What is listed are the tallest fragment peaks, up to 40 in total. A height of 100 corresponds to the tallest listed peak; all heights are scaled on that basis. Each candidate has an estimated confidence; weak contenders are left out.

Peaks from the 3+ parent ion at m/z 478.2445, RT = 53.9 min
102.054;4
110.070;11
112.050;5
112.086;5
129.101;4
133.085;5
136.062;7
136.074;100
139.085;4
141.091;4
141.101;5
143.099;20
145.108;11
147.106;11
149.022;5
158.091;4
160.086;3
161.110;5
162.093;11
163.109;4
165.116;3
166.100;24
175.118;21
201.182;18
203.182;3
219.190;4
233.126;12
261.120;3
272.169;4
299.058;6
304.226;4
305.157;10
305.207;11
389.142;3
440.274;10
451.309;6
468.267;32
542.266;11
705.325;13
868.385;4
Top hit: [iTRAQ8plex]-YPYYGYFR
Confidence: secure
PTMs: an iTRAQ 8-plex tag on the N-terminus
Matched intensity: 55%
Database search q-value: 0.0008
Neutral mass: 1431.712 Da
Residues whose order the peaks leave open: G5-F7
Explained peaks: 175.118 is y1; 542.266 is y4; 705.325 is y5; 868.385 is y6; 468.267 is b1; 158.091 is y1-NH3; 305.157 is y2-NH3; 440.274 is a1; 233.126 is internal PY-CO; 261.120 is internal PY; 112.086 is Imm-R-NH3; 136.074 is Imm-Y; 305.207 is intact tag

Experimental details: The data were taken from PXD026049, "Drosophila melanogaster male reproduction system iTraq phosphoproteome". The sample analysed here came from Drosophila melanogaster. Sample conditions: material: male reproductive system (testis, accessory gland, ejaculatory duct, ejaculatory bulb); extract: TiO2 phosphopeptide enrichment; mixed conditions: Wolbachia wMel-infected and uninfected males, 3 replicates each. Cleaved with trypsin. MS2 spectra: HCD, acquired on Q Exactive HF.